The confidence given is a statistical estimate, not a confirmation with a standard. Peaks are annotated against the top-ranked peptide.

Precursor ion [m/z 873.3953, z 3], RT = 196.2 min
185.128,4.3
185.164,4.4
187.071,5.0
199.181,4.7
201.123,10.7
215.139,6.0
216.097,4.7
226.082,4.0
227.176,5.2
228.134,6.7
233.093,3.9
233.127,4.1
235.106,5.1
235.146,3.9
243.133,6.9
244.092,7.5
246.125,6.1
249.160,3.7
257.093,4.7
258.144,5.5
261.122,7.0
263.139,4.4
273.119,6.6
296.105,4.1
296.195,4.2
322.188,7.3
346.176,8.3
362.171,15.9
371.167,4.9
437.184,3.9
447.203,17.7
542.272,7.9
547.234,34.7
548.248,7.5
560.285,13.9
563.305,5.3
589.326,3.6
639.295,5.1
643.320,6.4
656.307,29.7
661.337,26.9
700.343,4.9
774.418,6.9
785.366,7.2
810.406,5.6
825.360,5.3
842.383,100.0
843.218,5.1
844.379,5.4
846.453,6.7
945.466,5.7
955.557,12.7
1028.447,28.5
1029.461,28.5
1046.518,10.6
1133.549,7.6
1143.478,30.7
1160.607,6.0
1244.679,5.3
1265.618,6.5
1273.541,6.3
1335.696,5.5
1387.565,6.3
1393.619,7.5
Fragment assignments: y2 at 322.188; y3(2+) at 243.133; y4 at 542.272; y5 at 656.307; y6 at 785.366; y7 at 842.383; y8 at 1028.447; y9 at 1143.478; b3 at 362.171; b4 at 548.248; b5 at 661.337; b6 at 774.418; b9 at 1046.518; y5-NH3 at 639.295; y7-NH3 at 825.360; b5-H2O at 643.320; internal IA at 185.128; internal GE at 187.071; internal LI-CO at 199.181; internal NE-CO at 216.097; internal NE-H2O at 226.082; internal LI at 227.176; internal PY-CO at 233.127; internal NE at 244.092; internal PY at 261.122; internal ANS at 273.119; internal PYW at 447.203; internal PYWL at 560.285
First choice: TPYWLIANSWNEDWGENGYFR
Conf.: 0.99
PTMs: none; Chemical formula: C123H160N30O35; Calculated monoisotopic mass: 2617.1662 Da; Explained intensity: 60%; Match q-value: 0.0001; Observed mass: 2617.164 Da; Stretches of unproven order: T1-Y3, A7-S9, W10-E12, F20-R21

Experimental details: Sampled organism(s): Schistosoma mansoni. The sample: material: male posterior third (back end); time: adult, 45 days after mouse infection; sex: male. Digestion of the proteins employed trypsin.